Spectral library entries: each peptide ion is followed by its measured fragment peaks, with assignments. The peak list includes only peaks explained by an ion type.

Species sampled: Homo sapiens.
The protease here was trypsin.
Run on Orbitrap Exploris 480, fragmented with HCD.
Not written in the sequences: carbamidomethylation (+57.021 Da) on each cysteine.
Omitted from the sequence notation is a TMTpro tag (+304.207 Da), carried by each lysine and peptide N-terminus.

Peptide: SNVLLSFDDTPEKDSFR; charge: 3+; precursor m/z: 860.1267
120.08 88% = immonium F / 175.12 93% = y1 / 305.21 100% = whole tag / 392.25 24% = b1 / 409.22 85% = y3 / 506.29 55% = b2 / 577.36 28% = a3 / 591.83 14% = y7(2+) / 605.36 90% = b3 / 642.35 32% = y8(2+)
699.86 16% = y9(2+) / 718.44 67% = b4 / 831.53 31% = b5 / 1085.56 12% = y16-NH3(2+) / 1182.65 34% = y7 / 1283.69 18% = y8 / 1295.68 12% = b9 / 1398.73 16% = y9 / 1747.84 25% = y12 / 1860.93 12% = y13
P(correct): 0.99